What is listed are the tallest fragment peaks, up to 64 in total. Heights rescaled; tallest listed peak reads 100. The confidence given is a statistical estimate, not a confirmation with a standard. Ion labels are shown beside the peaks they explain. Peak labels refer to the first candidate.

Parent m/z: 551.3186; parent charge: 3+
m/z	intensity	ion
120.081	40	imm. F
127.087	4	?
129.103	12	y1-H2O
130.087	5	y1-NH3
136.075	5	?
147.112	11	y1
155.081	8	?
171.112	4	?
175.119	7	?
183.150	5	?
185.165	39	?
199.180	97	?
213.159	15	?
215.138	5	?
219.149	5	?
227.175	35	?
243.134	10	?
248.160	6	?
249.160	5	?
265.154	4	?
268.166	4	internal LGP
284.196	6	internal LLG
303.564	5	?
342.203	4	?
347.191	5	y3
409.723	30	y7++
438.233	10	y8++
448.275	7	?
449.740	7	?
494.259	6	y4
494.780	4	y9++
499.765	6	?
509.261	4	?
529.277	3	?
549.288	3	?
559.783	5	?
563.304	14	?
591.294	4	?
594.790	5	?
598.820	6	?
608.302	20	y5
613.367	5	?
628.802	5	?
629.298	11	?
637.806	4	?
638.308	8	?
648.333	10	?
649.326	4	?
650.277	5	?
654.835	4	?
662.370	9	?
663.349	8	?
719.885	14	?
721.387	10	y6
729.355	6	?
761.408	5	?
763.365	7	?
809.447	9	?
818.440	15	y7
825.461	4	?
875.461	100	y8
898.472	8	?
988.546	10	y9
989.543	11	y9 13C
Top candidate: REHKLLGPINFAEK (probable)
Modified residues: none
Backbone bonds with an ion: 8 of 13
Protein: Solute carrier family 13 member 2 (SLC13A2, A0AAA9TIC9)
Residues: 317-330
Organism: Bos taurus
Observed mass: 1650.934 Da

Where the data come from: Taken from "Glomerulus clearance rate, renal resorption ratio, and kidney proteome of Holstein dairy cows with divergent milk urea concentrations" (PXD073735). Species sampled: Bos taurus. Recorded for this sample: strain: German Holstein; material: kidney cortex and medulla; medium: total mixed ration, 15% crude protein. Protease used: trypsin. Acquisition was done on Q Exactive HF.